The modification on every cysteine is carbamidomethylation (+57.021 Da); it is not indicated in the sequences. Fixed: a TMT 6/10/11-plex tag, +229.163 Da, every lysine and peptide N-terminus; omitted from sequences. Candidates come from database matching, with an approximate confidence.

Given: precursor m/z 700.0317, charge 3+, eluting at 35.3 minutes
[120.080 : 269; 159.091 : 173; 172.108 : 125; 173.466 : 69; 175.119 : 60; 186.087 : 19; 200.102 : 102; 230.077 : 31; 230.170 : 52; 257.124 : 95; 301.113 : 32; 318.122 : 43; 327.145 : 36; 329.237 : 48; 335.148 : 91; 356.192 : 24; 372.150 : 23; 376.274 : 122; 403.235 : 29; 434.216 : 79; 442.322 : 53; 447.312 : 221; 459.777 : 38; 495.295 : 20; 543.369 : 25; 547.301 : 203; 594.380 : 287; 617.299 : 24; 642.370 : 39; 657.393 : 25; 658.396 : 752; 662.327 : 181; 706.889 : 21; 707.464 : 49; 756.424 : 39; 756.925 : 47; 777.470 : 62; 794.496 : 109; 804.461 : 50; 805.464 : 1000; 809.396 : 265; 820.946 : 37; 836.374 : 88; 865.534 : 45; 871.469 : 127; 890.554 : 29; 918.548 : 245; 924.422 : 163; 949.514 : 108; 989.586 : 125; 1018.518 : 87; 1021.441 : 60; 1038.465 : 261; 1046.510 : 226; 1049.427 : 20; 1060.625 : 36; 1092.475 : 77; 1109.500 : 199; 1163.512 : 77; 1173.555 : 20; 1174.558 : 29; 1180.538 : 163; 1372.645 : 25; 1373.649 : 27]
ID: VITDFLAANDFDLVCR
Conf.: very high, 99%
PTMs: only the fixed ones
Calculated monoisotopic mass: 2097.0768 Da
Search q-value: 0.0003
From protein: Serine/threonine-protein phosphatase (CTHT_0053250, G0SDW6)
Neutral mass: 2097.073 Da
Order taken from the database: none
What each peak is:
F immonium 120.08
y1 175.12
internal AN 186.09
internal ND 230.08
intact tag 230.17
internal AAN 257.12
internal AND 301.11
y2-NH3 318.12
b1 329.24
y2 335.15
internal AAND 372.15
internal FLAA 403.24
y3 434.22
b2 442.32
b3 543.37
y4 547.30
b4 658.40
y5 662.33
a5 777.47
b5 805.46
y6 809.40
a6 890.55
b6 918.55
y7 924.42
b7 989.59
y8-NH3 1021.44
y8 1038.47
b8 1060.63
y9-NH3 1092.48
y9 1109.50
y10-NH3 1163.51
y10 1180.54

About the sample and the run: Derived from Thermochaetoides thermophila. Sample conditions: strain: CGMCC 3.17990; material: mycelium; medium: CCM medium; time: 3 days growth; temperature: 30, 50 and 55 °C mixed in one TMT set; fraction: 8. Digestion protease: trypsin. Note that the data were acquired on Q Exactive Plus with HCD fragmentation.